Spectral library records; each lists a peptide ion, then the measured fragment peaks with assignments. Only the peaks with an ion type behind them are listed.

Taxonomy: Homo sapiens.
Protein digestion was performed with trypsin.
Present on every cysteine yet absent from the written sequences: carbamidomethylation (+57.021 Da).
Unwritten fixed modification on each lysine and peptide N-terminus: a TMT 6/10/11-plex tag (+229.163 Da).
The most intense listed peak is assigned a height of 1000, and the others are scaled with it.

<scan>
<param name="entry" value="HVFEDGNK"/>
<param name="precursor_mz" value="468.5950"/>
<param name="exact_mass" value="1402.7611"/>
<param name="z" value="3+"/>
<mass>102.06 110.07 120.08 230.17 247.15 249.12 277.12 339.23 367.23 376.28 438.30 466.30 473.29 490.32 530.31 547.34 613.37 662.37 742.40 773.40 791.41</mass>
<int>42 162 1000 927 23 38 31 128 879 256 83 512 25 132 27 195 79 90 24 37 23</int>
<ann>"imm(E)" "imm(H)" "imm(F)" "whole tag" "internal VF" "internal FE-CO" "internal FE" "a1+" "b1+" "y1+" "a2+" "b2+" "y2-NH3+" "y2+" "y3-NH3+" "y3+" "b3+" "y4+" "b4+" "y5-H2O+" "y5+"</ann>
</scan>
Certainty: 99%

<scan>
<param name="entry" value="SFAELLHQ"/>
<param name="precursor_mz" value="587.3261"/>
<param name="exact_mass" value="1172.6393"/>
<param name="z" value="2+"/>
<mass>110.07 147.08 230.17 251.15 284.13 464.27 535.31 636.36 664.35 749.44 777.43 890.52</mass>
<int>1000 48 118 45 154 99 134 38 615 90 492 116</int>
<ann>"imm(H)" "y1+" "whole tag" "internal LH" "y2+" "b2+" "b3+" "a4+" "b4+" "a5+" "b5+" "b6+"</ann>
</scan>
Certainty: 99%